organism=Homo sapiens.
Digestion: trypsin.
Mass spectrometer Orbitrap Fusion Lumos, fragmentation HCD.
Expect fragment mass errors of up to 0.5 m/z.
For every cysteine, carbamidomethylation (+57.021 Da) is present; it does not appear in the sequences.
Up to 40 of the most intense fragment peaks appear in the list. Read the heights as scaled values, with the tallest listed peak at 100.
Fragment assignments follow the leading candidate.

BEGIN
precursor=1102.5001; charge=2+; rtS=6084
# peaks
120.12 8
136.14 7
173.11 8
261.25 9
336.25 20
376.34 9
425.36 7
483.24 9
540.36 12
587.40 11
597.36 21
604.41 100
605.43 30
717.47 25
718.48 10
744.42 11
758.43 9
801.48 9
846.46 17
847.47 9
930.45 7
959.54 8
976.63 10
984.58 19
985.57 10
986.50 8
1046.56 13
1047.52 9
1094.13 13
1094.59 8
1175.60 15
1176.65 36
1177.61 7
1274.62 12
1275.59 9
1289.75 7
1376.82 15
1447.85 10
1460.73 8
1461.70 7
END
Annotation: 261.25 y2 +NK; 376.34 y3 +D; 604.41 y5 +PM; 717.47 y6 +L; 846.46 y7 +E; 959.54 y8 +I; 1046.56 y9 +S; 1175.60 y10 +E; 1274.62 y11 +V; 1460.73 y13 +GE; 173.11 b1 +[+43.0058]-E; 336.25 b2 +Y; 483.24 b3 +F; 540.36 b4 +G; 597.36 b5 +G; 744.42 b6 +F; 801.48 b7 +G; 930.45 b8 +E; 587.40 y5-NH3; 120.12 imm(F); 136.14 imm(Y); 605.43 y5 M+1; 718.48 y6 M+1; 847.47 y7 M+1; 1047.52 y9 M+1; 1275.59 y11 M+1; 1461.70 y13 M+1
Ranked matches:
1. [+43.0058]-EYFGGFGEVESIELPMDNK: 90%
PTMs: carbamylation on the N-terminus
Chemical formula: C98H142N22O34S
Calculated monoisotopic mass: 2202.9780 Da
Precursor mass error: +3.5 ppm
Intensity explained: 72%
Species: Homo sapiens
Observed mass: 2202.986 Da
Stretches of unproven order: P15-M16, N18-K19